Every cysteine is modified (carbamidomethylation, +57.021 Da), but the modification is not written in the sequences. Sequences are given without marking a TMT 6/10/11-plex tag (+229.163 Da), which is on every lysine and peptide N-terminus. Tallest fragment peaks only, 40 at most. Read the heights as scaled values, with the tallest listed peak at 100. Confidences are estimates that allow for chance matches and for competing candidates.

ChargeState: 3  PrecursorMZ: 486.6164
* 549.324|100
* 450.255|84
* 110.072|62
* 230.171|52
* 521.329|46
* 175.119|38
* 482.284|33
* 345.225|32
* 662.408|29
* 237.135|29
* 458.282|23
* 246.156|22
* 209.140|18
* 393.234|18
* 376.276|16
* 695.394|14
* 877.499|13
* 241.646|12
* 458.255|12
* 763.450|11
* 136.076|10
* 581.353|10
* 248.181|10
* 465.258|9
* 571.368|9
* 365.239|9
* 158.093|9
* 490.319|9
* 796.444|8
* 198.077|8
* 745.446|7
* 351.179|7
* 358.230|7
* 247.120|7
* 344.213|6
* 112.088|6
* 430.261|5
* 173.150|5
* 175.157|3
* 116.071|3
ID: YGVITNVHVAR (very high)
PTMs: only the fixed ones; Molecular formula: C63[13C]4H109N18[15N]O17; Monoisotopic mass: 1456.8353 Da; From protein: Cold-inducible RNA-binding protein A (cirbpa, Q566W6); Protein positions: 28-38; Order not fixed by the main ion series: none
What each peak is: 110.072 imm H, 112.088 imm R-NH3, 136.076 imm Y, 158.093 y1-NH3, 175.119 y1, 209.140 int. VH-CO, 230.171 tag ion, 237.135 int. VH, 241.646 y4^2, 246.156 y2, 345.225 y3, 351.179 int. NVH, 365.239 a1, 393.234 b1, 450.255 b2, 465.258 y4-NH3, 482.284 y4, 521.329 a3, 549.324 b3, 581.353 y5, 662.408 b4, 695.394 y6, 745.446 b5-H2O, 763.450 b5, 796.444 y7, 877.499 b6

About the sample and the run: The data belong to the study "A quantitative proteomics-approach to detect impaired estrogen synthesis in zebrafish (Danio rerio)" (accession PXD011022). The sample was prepared from Danio rerio. Tissue homogenized in urea/thiourea/CHAPS/TEAB; TCEP reduction, iodoacetamide alkylation, overnight trypsin digestion; TMT-6plex labelling and pooling; nanoLC gradient 5–95% acetonitrile, data-dependent acquisition on Q Exactive. Experimental condition: material: testis; time: 21 days exposure. The proteins underwent trypsin digestion. Mass spectrometer: Q Exactive.